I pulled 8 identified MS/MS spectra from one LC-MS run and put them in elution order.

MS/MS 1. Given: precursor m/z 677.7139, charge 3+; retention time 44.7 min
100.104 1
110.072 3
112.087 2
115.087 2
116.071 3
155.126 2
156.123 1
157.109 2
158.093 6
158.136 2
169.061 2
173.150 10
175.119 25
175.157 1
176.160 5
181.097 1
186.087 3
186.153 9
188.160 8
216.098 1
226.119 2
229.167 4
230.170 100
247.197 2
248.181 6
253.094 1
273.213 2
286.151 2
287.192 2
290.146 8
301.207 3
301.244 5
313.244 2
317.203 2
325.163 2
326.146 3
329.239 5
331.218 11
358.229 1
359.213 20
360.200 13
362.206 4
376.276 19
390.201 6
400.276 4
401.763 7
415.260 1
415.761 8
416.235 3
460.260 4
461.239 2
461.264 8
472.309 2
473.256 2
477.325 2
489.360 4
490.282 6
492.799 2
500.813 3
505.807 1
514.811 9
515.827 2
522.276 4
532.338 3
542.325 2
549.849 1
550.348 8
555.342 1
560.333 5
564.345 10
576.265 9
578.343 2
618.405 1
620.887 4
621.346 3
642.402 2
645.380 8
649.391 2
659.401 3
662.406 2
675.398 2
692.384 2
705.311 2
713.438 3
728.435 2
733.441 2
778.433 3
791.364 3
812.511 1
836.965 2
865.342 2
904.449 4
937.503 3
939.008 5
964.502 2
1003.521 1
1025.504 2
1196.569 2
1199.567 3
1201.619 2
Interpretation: [+229.1629]-EGGK[+229.1629]PTVITNSEGQR - 99%
Precursor mass error: +1.8 ppm | Bond coverage: 10 of 14 | Source protein: Chaperone protein dnaK (dnaK, Q4G366)
Interpreted peaks: 175.119 (y1) | 360.200 (y3) | 791.364 (y7) | 904.449 (y8) | 1003.521 (y9) | 1201.619 (y11) | 836.965 (y14++) | 359.213 (b1) | 416.235 (b2) | 473.256 (b3) | 415.761 (b4++) | 514.811 (b6++) | 564.345 (b7++) | 620.887 (b8++) | 728.435 (b10++) | 157.109 (y1-H2O) | 158.093 (y1-NH3) | 286.151 (y2-NH3) | 812.511 (b4-H2O) | 505.807 (b6-H2O++) | 555.342 (b7-H2O++) | 662.406 (b9-H2O++) | 331.218 (a1) | 472.309 (internal GGK[+229.1629]) | 112.087 (imm(R-NH3)) | 230.170 (intact tag)

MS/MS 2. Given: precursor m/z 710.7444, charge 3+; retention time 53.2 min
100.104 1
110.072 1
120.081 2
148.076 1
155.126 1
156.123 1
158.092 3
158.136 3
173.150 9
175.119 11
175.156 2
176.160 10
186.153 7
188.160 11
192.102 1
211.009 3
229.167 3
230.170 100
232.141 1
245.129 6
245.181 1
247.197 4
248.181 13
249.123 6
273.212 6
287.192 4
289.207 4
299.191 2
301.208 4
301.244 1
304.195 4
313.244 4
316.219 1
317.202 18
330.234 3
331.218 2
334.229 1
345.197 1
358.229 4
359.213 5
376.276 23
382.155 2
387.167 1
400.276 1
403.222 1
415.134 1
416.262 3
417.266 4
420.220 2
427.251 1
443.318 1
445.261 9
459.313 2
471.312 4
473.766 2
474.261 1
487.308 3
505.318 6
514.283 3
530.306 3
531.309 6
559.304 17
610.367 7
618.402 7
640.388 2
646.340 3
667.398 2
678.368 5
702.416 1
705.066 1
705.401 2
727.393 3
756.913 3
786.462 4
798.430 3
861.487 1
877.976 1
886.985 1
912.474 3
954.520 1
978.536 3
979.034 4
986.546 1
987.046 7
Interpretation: [+229.1629]-SQNPAANK[+229.1629]NEIEK[+229.1629] - 99%
Precursor mass error: +3.0 ppm | Bond coverage: 10 of 12
Interpreted peaks: 376.276 (y1) | 505.318 (y2) | 618.402 (y3) | 861.487 (y5) | 702.416 (y8++) | 786.462 (y10++) | 317.202 (b1) | 445.261 (b2) | 559.304 (b3) | 727.393 (b5) | 798.430 (b6) | 912.474 (b7) | 756.913 (b10++) | 877.976 (b12++) | 487.308 (y2-H2O) | 427.251 (b2-H2O) | 289.207 (a1) | 417.266 (a2) | 531.309 (a3) | 705.066 (precursor-NH3+++) | 230.170 (intact tag) | 705.401 (precursor-NH3+++ iso1)

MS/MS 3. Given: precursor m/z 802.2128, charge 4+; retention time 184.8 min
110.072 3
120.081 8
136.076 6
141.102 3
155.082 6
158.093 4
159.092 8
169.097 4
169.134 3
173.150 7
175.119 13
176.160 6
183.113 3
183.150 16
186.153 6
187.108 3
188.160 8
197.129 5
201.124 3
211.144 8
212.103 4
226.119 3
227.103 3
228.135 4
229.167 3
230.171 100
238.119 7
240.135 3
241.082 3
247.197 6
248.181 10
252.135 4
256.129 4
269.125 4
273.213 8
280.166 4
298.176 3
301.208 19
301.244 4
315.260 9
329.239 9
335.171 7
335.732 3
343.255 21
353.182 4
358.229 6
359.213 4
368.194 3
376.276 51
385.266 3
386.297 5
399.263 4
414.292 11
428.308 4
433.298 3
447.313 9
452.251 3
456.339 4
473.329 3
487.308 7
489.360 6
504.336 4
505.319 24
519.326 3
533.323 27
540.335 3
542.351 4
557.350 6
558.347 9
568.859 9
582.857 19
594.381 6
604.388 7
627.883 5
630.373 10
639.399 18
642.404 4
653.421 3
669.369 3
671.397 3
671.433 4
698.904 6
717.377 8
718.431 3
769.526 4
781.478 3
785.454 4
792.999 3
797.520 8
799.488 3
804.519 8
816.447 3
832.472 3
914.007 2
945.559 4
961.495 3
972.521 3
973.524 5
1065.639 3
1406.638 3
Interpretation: [+229.1629]-RAQLVPGNVLPLSSM[+15.9949]PPGTVINNVEK[+229.1629] selected as M+1 - 85%
Bond coverage: 11 of 25
Interpreted peaks: 376.276 (y1) | 505.319 (y2) | 604.388 (y3) | 718.431 (y4) | 832.472 (y5) | 945.559 (y6) | 698.904 (y11++) | 797.520 (b5) | 399.263 (b5++) | 1065.639 (b8) | 533.323 (b8++) | 582.857 (b9++) | 639.399 (b10++) | 487.308 (y2-H2O) | 769.526 (a5) | 238.119 (internal PGT-H2O) | 252.135 (internal PPG) | 256.129 (internal PGT) | 269.125 (internal PGN) | 280.166 (internal PLS-H2O) | 298.176 (internal PLS) | 353.182 (internal PPGT) | 368.194 (internal VPGN) | 452.251 (internal PPGTV) | 230.171 (intact tag)

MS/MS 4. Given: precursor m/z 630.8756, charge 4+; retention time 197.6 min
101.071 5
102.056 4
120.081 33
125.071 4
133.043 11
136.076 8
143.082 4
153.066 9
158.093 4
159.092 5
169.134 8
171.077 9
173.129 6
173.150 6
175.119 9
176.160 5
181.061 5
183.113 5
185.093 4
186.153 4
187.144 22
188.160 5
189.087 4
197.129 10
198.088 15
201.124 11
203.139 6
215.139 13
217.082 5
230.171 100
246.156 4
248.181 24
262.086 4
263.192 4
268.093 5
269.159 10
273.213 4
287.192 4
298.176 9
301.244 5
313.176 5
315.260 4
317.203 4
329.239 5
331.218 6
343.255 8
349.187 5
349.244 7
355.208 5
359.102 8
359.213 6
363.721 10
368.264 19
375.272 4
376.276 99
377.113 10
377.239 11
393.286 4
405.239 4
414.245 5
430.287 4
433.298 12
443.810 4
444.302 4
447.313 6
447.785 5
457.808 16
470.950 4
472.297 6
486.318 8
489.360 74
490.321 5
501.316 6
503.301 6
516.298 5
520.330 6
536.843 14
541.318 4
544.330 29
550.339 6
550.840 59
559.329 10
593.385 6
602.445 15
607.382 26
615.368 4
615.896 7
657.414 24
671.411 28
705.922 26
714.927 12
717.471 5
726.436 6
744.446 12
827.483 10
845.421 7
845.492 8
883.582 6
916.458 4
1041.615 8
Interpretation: [+229.1629]-VK[+229.1629]VEGELQSIC[+57.0215]TDILK[+229.1629] selected as M+1 - 99%
Bond coverage: 12 of 15
Interpreted peaks: 376.276 (y1) | 489.360 (y2) | 602.445 (y3) | 717.471 (y4) | 329.239 (b1) | 393.286 (b3++) | 457.808 (b4++) | 486.318 (b5++) | 550.840 (b6++) | 607.382 (b7++) | 671.411 (b8++) | 714.927 (b9++) | 705.922 (b9-H2O++) | 301.244 (a1) | 359.102 (internal C[+57.0215]TD-H2O) | 377.113 (internal C[+57.0215]TD) | 101.071 (imm(Q)) | 102.056 (imm(E)) | 133.043 (imm(C(cam))) | 230.171 (intact tag)

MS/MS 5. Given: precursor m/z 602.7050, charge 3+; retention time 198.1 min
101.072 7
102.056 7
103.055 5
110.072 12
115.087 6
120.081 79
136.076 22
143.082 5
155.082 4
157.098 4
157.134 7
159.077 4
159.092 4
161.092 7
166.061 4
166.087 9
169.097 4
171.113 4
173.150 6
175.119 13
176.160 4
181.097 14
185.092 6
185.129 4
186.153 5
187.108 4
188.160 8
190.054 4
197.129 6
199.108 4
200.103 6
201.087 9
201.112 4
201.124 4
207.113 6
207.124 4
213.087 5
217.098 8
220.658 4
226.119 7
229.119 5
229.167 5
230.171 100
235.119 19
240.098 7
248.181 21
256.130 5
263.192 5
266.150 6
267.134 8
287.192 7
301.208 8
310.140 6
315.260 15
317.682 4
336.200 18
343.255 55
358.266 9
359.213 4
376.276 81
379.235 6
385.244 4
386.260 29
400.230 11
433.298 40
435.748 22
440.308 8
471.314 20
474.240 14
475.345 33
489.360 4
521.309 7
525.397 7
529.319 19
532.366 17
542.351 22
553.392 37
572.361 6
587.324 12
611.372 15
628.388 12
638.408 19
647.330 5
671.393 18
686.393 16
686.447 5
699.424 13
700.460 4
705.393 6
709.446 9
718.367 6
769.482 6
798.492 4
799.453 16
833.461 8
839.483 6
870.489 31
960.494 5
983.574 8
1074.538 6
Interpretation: [+229.1629]-LQAEQAIIAYVK[+229.1629] selected as M+1 - 99%
Bond coverage: 11 of 11
Interpreted peaks: 376.276 (y1) | 475.345 (y2) | 638.408 (y3) | 709.446 (y4) | 343.255 (b1) | 471.314 (b2) | 542.351 (b3) | 671.393 (b4) | 799.453 (b5) | 870.489 (b6) | 983.574 (b7) | 358.266 (y1-H2O) | 315.260 (a1) | 101.072 (imm(Q)) | 102.056 (imm(E)) | 136.076 (imm(Y)) | 230.171 (intact tag)

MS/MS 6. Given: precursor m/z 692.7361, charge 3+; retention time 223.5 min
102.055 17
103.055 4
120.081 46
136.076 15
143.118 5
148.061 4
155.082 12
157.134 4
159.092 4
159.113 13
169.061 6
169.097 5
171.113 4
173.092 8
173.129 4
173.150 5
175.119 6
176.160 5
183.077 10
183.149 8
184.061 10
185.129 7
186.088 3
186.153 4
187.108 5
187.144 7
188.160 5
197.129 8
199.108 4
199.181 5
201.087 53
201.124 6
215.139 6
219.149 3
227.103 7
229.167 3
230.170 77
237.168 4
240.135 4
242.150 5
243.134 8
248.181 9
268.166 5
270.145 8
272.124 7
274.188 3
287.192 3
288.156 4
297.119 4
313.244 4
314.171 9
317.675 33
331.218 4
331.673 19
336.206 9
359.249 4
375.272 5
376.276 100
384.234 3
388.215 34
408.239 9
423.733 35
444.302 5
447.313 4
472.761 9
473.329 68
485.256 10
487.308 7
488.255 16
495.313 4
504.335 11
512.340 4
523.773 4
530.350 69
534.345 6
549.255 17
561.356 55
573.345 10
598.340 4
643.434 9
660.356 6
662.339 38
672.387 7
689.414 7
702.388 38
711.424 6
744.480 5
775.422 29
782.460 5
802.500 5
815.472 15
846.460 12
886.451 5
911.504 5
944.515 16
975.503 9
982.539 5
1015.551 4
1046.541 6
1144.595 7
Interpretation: [+229.1629]-GM[+15.9949]DILAEAVSVTLGPK[+229.1629] selected as M+1 - 99%
Bond coverage: 12 of 15 | Source protein: Chaperonin GroEL, chloroplastic (groEL, Q4G3D5)
Interpreted peaks: 376.276 (y1) | 473.329 (y2) | 237.168 (y2++) | 530.350 (y3) | 643.434 (y4) | 744.480 (y5) | 287.192 (b1) | 549.255 (b3) | 662.339 (b4) | 775.422 (b5) | 846.460 (b6) | 975.503 (b7) | 1046.541 (b8) | 359.249 (y1-NH3) | 512.340 (y3-H2O) | 485.256 (b3-CH4SO) | 598.340 (b4-CH4SO) | 711.424 (b5-CH4SO) | 782.460 (b6-CH4SO) | 911.504 (b7-CH4SO) | 982.539 (b8-CH4SO) | 268.166 (internal LGP) | 270.145 (internal SVT-H2O) | 272.124 (internal AEA) | 288.156 (internal SVT) | 314.171 (internal LAE) | 102.055 (imm(E)) | 230.170 (intact tag)

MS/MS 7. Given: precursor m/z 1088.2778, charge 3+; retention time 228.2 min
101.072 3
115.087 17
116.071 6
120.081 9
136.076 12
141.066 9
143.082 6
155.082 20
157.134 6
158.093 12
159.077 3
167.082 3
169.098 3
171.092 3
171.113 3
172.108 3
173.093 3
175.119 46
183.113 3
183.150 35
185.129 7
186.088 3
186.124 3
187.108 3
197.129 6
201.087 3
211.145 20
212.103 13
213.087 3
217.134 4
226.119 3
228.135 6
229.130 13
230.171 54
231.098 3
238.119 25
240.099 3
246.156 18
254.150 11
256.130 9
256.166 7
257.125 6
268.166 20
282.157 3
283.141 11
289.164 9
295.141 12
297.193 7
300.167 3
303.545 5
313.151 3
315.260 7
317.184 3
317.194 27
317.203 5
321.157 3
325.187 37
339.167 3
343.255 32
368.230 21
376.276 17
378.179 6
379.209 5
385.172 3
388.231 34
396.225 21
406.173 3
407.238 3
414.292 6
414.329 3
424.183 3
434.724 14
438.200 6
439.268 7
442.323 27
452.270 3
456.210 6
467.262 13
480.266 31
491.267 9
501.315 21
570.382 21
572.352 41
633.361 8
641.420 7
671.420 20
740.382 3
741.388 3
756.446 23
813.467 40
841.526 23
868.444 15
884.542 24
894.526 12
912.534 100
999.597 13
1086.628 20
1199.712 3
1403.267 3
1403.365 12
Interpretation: [+229.1629]-LVQADGVPLGGAAATGPGTEALSSAGLVALAAAR selected as M+1 - 99%
Bond coverage: 18 of 33
Interpreted peaks: 175.119 (y1) | 246.156 (y2) | 317.194 (y3) | 388.231 (y4) | 501.315 (y5) | 572.352 (y6) | 671.420 (y7) | 841.526 (y9) | 999.597 (y11) | 1086.628 (y12) | 1199.712 (y13) | 343.255 (b1) | 442.323 (b2) | 570.382 (b3) | 641.420 (b4) | 756.446 (b5) | 813.467 (b6) | 912.534 (b7) | 158.093 (y1-NH3) | 229.130 (y2-NH3) | 300.167 (y3-NH3) | 894.526 (b7-H2O) | 315.260 (a1) | 414.329 (a2) | 884.542 (a7) | 115.087 (internal AA-CO) | 141.066 (internal TG-H2O) | 143.082 (internal AA) | 155.082 (internal GP) | 157.134 (internal AL-CO) | 159.077 (internal TG) | 171.113 (internal LG) | 173.093 (internal AT) | 183.150 (internal PL-CO) | 185.129 (internal AL) | 186.088 (internal GGA) | 197.129 (internal VP) | 201.087 (internal EA) | 211.145 (internal PL) | 212.103 (internal GPG) | 213.087 (internal TE-H2O) | 228.135 (internal VQ) | 231.098 (internal TE) | 238.119 (internal TGP-H2O) | 254.150 (internal GVP) | 256.130 (internal TGP) | 256.166 (internal ALA) | 257.125 (internal GGAA) | 268.166 (internal PLG) | 313.151 (internal TGPG) | 325.187 (internal PLGG) | 385.172 (internal PGTE) | 396.225 (internal PLGGA) | 456.210 (internal PGTEA) | 467.262 (internal PLGGAA) | 101.072 (imm(Q)) | 230.171 (intact tag)

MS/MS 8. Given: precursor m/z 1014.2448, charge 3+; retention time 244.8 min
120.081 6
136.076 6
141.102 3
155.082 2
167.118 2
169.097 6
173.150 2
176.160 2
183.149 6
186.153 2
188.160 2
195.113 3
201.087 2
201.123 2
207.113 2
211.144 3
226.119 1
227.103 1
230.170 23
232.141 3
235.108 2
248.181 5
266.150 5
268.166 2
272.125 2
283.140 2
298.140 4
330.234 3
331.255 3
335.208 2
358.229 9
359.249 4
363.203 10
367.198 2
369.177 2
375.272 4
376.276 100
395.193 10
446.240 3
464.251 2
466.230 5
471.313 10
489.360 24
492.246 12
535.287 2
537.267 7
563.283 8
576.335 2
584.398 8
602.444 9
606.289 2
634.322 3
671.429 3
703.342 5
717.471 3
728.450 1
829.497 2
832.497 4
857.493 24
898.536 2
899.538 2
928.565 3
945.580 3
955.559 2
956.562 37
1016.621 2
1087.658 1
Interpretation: [+229.1629]-QLISGEVPPPAEAASLYAALDDLIK[+229.1629] selected as M+1 - 99%
Bond coverage: 15 of 24
Interpreted peaks: 376.276 (y1) | 489.360 (y2) | 602.444 (y3) | 717.471 (y4) | 832.497 (y5) | 945.580 (y6) | 1016.621 (y7) | 1087.658 (y8) | 358.229 (b1) | 471.313 (b2) | 584.398 (b3) | 671.429 (b4) | 728.450 (b5) | 857.493 (b6) | 956.562 (b7) | 359.249 (y1-NH3) | 330.234 (a1) | 829.497 (a6) | 928.565 (a7) | 141.102 (internal PA-CO) | 167.118 (internal PP-CO) | 169.097 (internal PA) | 195.113 (internal PP) | 201.087 (internal AE) | 201.123 (internal IS) | 207.113 (internal YA-CO) | 235.108 (internal YA) | 266.150 (internal PPA) | 272.125 (internal AEA) | 298.140 (internal PAE) | 363.203 (internal PPPA) | 369.177 (internal PAEA) | 395.193 (internal PPAE) | 466.230 (internal PPAEA) | 492.246 (internal PPPAE) | 537.267 (internal PPAEAA) | 563.283 (internal PPPAEA) | 136.076 (imm(Y)) | 230.170 (intact tag)

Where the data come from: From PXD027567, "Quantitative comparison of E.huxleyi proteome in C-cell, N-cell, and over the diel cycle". The sample was taken from Emiliania huxleyi. Proteolysis was carried out with trypsin. Setup: Q Exactive HF, HCD.